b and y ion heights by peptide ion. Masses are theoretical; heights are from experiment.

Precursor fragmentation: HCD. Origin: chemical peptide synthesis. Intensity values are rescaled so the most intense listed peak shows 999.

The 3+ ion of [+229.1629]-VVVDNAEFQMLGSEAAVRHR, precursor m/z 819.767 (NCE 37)
175.119[999] (y1)
234.643[30] (y3^2)
312.178[230] (y2)
329.239[490] (b1)
355.214[240] (y6^2)
419.736[50] (y7^2)
428.307[380] (b2)
468.279[40] (y3)
491.762[70] (y9^2)
527.375[280] (b3)
548.305[110] (y10^2)
567.347[40] (y4)
613.825[70] (y11^2)
642.402[480] (b4)
677.854[80] (y12^2)
709.422[90] (y6)
751.388[240] (y13^2)
756.445[380] (b5)
827.482[340] (b6)
838.464[50] (y7)
908.450[440] (y16^2)
956.525[689] (b7)
965.963[60] (y17^2)
982.518[180] (y9)
1015.497[130] (y18^2)
1065.031[170] (y19^2)
1073.562[90] (b18^2)
1095.602[70] (y10)
1103.593[150] (b8)
1142.091[100] (b19^2)
1226.642[50] (y11)
1231.652[80] (b9)
1362.693[40] (b10)

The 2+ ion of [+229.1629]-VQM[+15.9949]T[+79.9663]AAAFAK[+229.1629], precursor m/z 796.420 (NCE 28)
329.239[599] (b1)
376.276[569] (y1)
447.313[360] (y2)
457.297[450] (b2)
594.381[370] (y3)
604.333[140] (b3)
665.418[480] (y4)
736.456[440] (y5)
785.347[70] (b4)
807.493[999] (y6)
856.384[50] (b5)
927.421[130] (b6)
998.458[80] (b7)
1145.526[70] (b8)
1216.563[80] (b9)

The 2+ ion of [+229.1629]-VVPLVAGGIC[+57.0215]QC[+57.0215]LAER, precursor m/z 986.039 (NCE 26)
175.119[90] (y1)
304.162[10] (y2)
329.239[360] (b1)
375.199[10] (y3)
428.307[999] (b2)
525.360[10] (b3)
638.444[80] (b4)
737.512[140] (b5)
772.390[120] (y14^2)
776.372[20] (y6)
808.549[90] (b6)
821.924[100] (y15^2)
865.571[20] (b7)
922.592[20] (b8)
1035.676[40] (b9)
1049.487[10] (y8)
1106.508[40] (y9)
1163.530[120] (y10)
1195.707[10] (b10)
1234.567[200] (y11)
1323.766[10] (b11)
1333.635[70] (y12)
1446.719[20] (y13)
1483.796[10] (b12)
1543.772[729] (y14)
1596.880[10] (b13)
1642.840[130] (y15)
1667.917[10] (b14)
1796.960[20] (b15)

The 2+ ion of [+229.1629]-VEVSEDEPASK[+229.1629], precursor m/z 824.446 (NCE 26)
329.239[350] (b1)
376.276[180] (y1)
458.281[400] (b2)
463.308[160] (y2)
534.345[30] (y3)
557.350[390] (b3)
631.398[799] (y4)
644.382[120] (b4)
760.440[909] (y5)
773.424[190] (b5)
875.467[240] (y6)
888.451[999] (b6)
1004.510[100] (y7)
1017.494[579] (b7)
1091.542[360] (y8)
1114.547[30] (b8)
1185.584[90] (b9)
1190.610[230] (y9)
1272.616[80] (b10)
1319.653[290] (y10)

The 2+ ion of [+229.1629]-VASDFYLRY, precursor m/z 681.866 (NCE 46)
182.081[20] (y1)
329.239[200] (b1)
338.182[30] (y2)
400.276[80] (b2)
451.266[60] (y3)
487.308[70] (b3)
602.335[999] (b4)
749.403[260] (b5)
761.398[150] (y5)
912.466[50] (b6)
963.457[30] (y7)
1034.494[30] (y8)

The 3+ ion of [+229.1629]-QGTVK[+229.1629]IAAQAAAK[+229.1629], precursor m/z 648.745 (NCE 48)
358.229[849] (b1)
376.276[999] (y1)
415.250[460] (b2)
447.313[749] (y2)
486.816[819] (b5^2)
516.298[899] (b3)
518.350[519] (y3)
543.358[509] (b6^2)
578.876[509] (b7^2)
589.387[480] (y4)
614.395[410] (b8^2)
615.366[619] (b4)
665.435[110] (y9^2)
678.424[240] (b9^2)
713.943[90] (b10^2)
717.446[180] (y5)
788.483[200] (y6)
859.520[170] (y7)
972.624[190] (b5)

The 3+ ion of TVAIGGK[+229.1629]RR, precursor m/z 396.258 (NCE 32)
175.119[290] (y1)
201.123[170] (b2)
272.160[40] (b3)
373.253[20] (y4^2)
401.764[150] (y5^2)
458.306[180] (y6^2)
493.825[999] (y7^2)
543.359[90] (y8^2)

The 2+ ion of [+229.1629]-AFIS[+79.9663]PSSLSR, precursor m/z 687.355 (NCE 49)
175.119[769] (y1)
262.151[150] (y2)
301.207[999] (b1)
375.235[90] (y3)
448.276[819] (b2)
462.267[70] (y4)
549.299[50] (y5)
561.360[210] (b3)
646.352[220] (y6)

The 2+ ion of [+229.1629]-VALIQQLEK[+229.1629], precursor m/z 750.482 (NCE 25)
329.239[939] (b1)
376.276[749] (y1)
400.276[539] (b2)
505.318[519] (y2)
513.360[889] (b3)
618.402[380] (y3)
626.444[859] (b4)
746.461[500] (y4)
754.502[400] (b5)
874.520[999] (y5)
882.561[290] (b6)
987.604[769] (y6)
995.645[410] (b7)
1100.688[559] (y7)
1124.688[569] (b8)
1171.725[979] (y8)

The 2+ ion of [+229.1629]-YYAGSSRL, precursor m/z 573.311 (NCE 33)
132.102[100] (y1)
288.203[40] (y2)
375.235[40] (y3)
377.198[50] (y7^2)
393.234[490] (b1)
507.764[999] (b7^2)
519.289[130] (y5)
556.297[300] (b2)
590.326[280] (y6)
627.334[300] (b3)
684.355[310] (b4)
753.389[599] (y7)
771.387[330] (b5)
858.419[200] (b6)

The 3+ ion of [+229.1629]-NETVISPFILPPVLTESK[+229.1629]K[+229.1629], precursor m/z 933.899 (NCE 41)
344.213[110] (b1)
376.276[160] (y1)
410.786[40] (y3^2)
473.256[270] (b2)
475.308[20] (y4^2)
525.832[40] (y5^2)
574.303[599] (b3)
582.374[60] (y6^2)
631.908[30] (y7^2)
673.372[999] (b4)
680.434[270] (y8^2)
728.961[410] (y9^2)
733.534[80] (y2)
786.456[669] (b5)
820.566[180] (y3)
873.488[609] (b6)
949.608[70] (y4)
970.541[30] (b7)
1007.621[20] (y14^2)
1050.656[120] (y5)
1117.609[260] (b8)
1163.740[90] (y6)
1228.743[10] (y18^2)
1230.693[60] (b9)
1262.808[40] (y7)
1343.777[20] (b10)
1359.861[130] (y8)
1456.914[160] (y9)
1569.998[10] (y10)

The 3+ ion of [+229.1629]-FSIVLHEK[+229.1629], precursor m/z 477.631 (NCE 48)
321.692[110] (y3^2)
376.276[310] (y1)
377.239[260] (b1)
378.234[40] (y4^2)
464.271[999] (b2)
505.318[420] (y2)
577.355[549] (b3)
642.377[110] (y3)
676.423[240] (b4)
755.461[20] (y4)
789.507[30] (b5)